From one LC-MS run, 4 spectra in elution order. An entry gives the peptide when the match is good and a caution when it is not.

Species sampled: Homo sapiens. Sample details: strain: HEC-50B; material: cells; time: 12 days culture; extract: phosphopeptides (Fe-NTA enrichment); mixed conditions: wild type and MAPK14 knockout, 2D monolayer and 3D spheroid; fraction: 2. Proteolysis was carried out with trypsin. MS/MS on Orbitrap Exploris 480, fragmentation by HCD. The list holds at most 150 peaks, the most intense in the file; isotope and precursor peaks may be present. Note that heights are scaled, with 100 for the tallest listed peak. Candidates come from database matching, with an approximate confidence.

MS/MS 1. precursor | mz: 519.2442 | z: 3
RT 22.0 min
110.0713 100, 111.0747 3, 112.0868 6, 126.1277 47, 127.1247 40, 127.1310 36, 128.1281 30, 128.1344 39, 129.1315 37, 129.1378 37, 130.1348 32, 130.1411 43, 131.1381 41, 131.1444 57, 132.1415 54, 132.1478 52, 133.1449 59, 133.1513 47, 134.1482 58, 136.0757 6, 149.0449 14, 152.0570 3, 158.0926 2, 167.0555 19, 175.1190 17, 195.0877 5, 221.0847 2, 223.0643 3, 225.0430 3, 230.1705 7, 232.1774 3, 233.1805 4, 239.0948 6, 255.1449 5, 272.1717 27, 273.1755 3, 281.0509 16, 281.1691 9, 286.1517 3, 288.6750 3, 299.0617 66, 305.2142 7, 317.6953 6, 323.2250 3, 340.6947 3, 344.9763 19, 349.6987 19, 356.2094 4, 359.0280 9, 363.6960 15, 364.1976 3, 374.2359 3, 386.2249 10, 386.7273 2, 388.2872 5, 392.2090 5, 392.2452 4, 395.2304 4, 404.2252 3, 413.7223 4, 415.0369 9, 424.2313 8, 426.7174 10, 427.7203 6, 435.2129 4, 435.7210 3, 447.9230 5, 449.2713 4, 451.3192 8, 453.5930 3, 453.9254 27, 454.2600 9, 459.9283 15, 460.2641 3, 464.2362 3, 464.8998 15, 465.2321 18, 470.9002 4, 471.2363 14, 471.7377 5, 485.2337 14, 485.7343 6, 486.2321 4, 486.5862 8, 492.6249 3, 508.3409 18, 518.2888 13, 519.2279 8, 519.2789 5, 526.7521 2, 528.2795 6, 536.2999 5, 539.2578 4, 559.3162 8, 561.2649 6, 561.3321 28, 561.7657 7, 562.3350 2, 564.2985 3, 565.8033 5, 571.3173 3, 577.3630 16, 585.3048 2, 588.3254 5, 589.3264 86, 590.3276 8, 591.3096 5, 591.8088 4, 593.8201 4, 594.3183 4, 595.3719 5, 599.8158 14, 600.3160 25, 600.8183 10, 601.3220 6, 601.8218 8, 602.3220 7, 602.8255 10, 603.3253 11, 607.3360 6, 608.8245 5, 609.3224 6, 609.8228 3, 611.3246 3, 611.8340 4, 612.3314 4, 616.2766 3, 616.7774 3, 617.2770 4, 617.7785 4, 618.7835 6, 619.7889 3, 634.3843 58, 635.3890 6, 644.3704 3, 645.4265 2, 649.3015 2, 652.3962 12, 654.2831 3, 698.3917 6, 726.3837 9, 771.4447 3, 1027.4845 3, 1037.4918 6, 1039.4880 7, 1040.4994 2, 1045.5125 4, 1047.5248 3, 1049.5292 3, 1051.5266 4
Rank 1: (tmtpro)-SGS(ph)AHGS(ph)GK(tmtpro) 0.99
Peak assignments:
imm H	110.0713
b4-H3PO4	589.3264
reporter ion	133.1449
y4-H3PO4	634.3843
reporter ion	134.1482
reporter ion	131.1444
reporter ion	132.1415
reporter ion	132.1478
reporter ion	133.1513
reporter ion	126.1277
reporter ion	130.1411
reporter ion	131.1381
reporter ion	127.1247
reporter ion	128.1344
reporter ion	129.1315
reporter ion	129.1378
reporter ion	127.1310
reporter ion	130.1348
reporter ion	128.1281
y2	508.3409
y3-H3PO4	577.3630
b5-H3PO4^2+	363.6960
y5-H3PO4^2+	386.2249
b5-H3PO4	726.3837
b4-H3PO4 isotope	590.3276
precursor-H3PO4^3+	486.5862
y1	451.3192
whole tag	305.2142
y4-H3PO4^2+	317.6953
y4-H3PO4 isotope	635.3890
b6-H3PO4^2+	392.2090
b2	449.2713
b1	392.2452
y5^2+	435.2129
y5-H3PO4	771.4447
b5-H3PO4^2+ isotope	364.1976
imm H isotope	111.0747
y5-H3PO4^2+ isotope	386.7273

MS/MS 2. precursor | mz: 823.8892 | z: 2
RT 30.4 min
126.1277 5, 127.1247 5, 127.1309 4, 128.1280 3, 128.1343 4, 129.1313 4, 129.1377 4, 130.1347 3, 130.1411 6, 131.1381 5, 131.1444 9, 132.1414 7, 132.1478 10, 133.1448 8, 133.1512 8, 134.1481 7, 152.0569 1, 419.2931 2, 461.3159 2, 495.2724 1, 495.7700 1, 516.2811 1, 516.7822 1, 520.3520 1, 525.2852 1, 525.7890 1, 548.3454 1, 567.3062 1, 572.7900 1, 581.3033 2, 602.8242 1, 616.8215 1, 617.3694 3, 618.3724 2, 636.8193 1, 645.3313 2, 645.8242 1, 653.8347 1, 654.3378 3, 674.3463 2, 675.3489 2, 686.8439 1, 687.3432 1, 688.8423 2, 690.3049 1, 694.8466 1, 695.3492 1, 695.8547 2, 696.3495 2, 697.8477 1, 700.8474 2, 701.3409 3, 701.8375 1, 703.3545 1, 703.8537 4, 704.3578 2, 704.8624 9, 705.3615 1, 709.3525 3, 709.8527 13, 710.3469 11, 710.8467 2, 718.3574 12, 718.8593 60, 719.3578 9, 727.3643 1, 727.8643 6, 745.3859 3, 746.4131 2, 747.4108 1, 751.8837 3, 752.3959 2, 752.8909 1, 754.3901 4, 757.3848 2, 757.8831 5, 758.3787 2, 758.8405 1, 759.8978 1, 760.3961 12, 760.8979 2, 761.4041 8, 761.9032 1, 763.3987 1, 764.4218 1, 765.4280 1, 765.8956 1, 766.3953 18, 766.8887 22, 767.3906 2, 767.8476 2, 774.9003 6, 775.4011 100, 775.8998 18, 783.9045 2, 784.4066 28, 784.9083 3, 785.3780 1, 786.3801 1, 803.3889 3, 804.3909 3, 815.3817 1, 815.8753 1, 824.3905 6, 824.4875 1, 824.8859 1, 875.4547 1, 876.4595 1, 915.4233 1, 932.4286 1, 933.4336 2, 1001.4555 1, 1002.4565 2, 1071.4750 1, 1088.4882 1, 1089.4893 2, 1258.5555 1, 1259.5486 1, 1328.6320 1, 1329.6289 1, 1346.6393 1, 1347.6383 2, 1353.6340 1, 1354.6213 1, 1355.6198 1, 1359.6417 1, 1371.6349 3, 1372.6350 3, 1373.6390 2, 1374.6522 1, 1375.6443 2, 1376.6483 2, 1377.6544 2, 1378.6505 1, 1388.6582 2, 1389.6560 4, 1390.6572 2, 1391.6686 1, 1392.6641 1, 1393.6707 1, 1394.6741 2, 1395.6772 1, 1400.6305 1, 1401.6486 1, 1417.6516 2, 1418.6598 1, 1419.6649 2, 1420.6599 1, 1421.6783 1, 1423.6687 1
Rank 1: (tmtpro)-RSS(ph)EEREAGEI 0.60; (tmtpro)-RS(ph)SEEREAGEI 0.30
Positional isomers that this scan does not fully resolve.
Peak assignments (top candidate):
reporter ion	132.1478
reporter ion	131.1444
reporter ion	133.1512
reporter ion	133.1448
reporter ion	132.1414
reporter ion	134.1481
precursor-H3PO4^2+	774.9003
reporter ion	130.1411
reporter ion	127.1247
reporter ion	126.1277
reporter ion	131.1381
reporter ion	127.1309
reporter ion	129.1377
reporter ion	129.1313
reporter ion	128.1343
reporter ion	128.1280
reporter ion	130.1347
y7	803.3889
b10-H3PO4^2+	709.3525
b3-H3PO4	617.3694
b1	461.3159
y6	674.3463
y6 isotope	675.3489
b4-H3PO4	746.4131
b3-H3PO4 isotope	618.3724
b4-H3PO4 isotope	747.4108
y10-H3PO4	1088.4882
y8	932.4286
b6-H3PO4^2+ isotope	516.7822
b6-H3PO4^2+	516.2811
y7-H2O	785.3780
y9-H3PO4	1001.4555
a3	687.3432
b5-H3PO4	875.4547
b7	1258.5555
b8	1329.6289
b2	548.3454
a2	520.3520
precursor-NH3^2+	815.3817
b5-H3PO4 isotope	876.4595
b7 isotope	1259.5486
y8-NH3	915.4233

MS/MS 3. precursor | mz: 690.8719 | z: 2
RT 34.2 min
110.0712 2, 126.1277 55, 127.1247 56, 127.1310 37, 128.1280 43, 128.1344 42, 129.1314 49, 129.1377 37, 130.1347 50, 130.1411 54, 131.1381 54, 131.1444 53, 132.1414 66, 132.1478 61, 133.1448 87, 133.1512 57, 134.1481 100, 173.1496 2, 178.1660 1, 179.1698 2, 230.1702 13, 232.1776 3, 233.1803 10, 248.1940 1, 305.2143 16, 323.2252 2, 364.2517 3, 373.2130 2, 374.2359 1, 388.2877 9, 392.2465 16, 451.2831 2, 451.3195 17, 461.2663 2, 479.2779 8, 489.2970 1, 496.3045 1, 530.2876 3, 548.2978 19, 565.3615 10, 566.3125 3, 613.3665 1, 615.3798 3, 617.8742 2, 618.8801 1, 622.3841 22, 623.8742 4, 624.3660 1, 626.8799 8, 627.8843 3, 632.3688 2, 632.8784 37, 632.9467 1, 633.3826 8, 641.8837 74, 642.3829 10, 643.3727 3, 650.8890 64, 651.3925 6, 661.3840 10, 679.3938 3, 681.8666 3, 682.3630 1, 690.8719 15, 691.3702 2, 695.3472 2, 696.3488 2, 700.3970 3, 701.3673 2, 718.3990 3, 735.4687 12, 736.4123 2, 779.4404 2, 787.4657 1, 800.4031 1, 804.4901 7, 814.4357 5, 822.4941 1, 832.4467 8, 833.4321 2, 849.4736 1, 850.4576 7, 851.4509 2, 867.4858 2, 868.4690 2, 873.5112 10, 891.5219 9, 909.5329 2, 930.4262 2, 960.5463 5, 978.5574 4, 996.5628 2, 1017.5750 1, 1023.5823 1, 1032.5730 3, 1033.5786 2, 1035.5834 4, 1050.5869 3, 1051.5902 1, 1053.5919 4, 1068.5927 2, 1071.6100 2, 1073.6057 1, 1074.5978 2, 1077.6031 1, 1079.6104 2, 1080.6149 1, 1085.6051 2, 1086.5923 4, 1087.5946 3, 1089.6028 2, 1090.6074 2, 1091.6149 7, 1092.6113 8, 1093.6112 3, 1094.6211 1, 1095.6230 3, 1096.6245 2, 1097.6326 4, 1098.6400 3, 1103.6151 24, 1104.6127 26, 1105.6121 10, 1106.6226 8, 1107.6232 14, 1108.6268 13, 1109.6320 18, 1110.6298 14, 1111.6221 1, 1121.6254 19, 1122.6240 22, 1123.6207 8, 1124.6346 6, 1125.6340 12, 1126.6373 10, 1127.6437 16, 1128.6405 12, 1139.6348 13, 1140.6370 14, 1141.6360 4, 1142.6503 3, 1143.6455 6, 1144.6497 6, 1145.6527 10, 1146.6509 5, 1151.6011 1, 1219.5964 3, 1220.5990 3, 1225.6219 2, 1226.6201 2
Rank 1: (tmtpro)-SSS(ph)LGNK(tmtpro) 0.98
Peak assignments:
reporter ion	134.1481
reporter ion	133.1448
precursor-H3PO4^2+	641.8837
reporter ion	132.1414
reporter ion	132.1478
reporter ion	133.1512
reporter ion	127.1247
reporter ion	126.1277
reporter ion	130.1411
reporter ion	131.1381
reporter ion	131.1444
reporter ion	130.1347
reporter ion	129.1314
reporter ion	128.1280
reporter ion	128.1344
reporter ion	129.1377
reporter ion	127.1310
y3	622.3841
b3-H3PO4	548.2978
y1	451.3195
b1	392.2465
whole tag	305.2143
precursor^2+	690.8719
y4	735.4687
b4-H3PO4	661.3840
precursor-H3PO4^2+ isotope	642.3829
y2	565.3615
y6-H3PO4	891.5219
b2	479.2779
b6-H3PO4	832.4467
y5-H3PO4	804.4901
b5-H3PO4	718.3990
precursor-H2O^2+	681.8666
a1	364.2517
b2-H2O	461.2663
a2	451.2831
b6	930.4262
precursor^2+ isotope	691.3702
precursor-H2O^2+ isotope	682.3630

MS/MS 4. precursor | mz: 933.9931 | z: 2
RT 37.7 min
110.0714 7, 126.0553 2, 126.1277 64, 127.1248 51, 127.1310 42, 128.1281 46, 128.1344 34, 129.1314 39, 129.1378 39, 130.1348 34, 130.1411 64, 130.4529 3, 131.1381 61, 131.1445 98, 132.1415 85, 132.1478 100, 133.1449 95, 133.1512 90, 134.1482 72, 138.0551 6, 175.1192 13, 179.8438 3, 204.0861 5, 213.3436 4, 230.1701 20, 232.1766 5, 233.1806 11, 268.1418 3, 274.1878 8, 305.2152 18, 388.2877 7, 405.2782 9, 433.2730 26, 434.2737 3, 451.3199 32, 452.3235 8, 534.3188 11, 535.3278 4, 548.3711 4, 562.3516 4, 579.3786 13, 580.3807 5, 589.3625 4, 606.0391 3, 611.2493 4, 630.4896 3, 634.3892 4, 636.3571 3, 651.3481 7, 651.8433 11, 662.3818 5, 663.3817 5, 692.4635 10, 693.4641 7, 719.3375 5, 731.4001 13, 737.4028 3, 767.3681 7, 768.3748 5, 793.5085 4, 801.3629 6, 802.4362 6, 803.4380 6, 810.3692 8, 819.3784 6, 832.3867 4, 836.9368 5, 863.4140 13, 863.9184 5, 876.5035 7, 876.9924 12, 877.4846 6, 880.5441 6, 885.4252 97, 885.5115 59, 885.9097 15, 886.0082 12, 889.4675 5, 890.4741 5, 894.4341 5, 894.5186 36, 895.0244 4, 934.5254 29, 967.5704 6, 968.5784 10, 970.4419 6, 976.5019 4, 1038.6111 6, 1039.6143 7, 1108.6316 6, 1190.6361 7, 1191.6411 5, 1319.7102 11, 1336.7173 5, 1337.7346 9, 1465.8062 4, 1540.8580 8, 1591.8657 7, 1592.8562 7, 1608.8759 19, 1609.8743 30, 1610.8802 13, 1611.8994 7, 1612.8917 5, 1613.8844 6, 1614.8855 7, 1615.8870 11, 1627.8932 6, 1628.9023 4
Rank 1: (tmtpro)-QTQS(ph)ASSTLQK(tmtpro) 0.99
Peak assignments:
reporter ion	132.1478
reporter ion	131.1445
reporter ion	133.1449
reporter ion	133.1512
reporter ion	132.1415
reporter ion	134.1482
reporter ion	130.1411
reporter ion	126.1277
reporter ion	131.1381
reporter ion	127.1248
reporter ion	128.1281
reporter ion	127.1310
reporter ion	129.1378
reporter ion	129.1314
reporter ion	130.1348
reporter ion	128.1344
y1	451.3199
b1	433.2730
whole tag	305.2152
b4-H3PO4	731.4001
y2	579.3786
b2	534.3188
y3	692.4635
a1	405.2782
y1 isotope	452.3235
y7 isotope	1039.6143
b9-H3PO4	1190.6361
y3 isotope	693.4641
y6	967.5704
b5-H3PO4 isotope	803.4380
b5-H3PO4	802.4362
y5	880.5441
y7	1038.6111
y2 isotope	580.3807
b9-H3PO4 isotope	1191.6411
b3	662.3818
b6-H3PO4 isotope	890.4741
b6-H3PO4	889.4675
a3	634.3892
y4	793.5085
b7-H3PO4	976.5019
y2-NH3	562.3516
b1 isotope	434.2737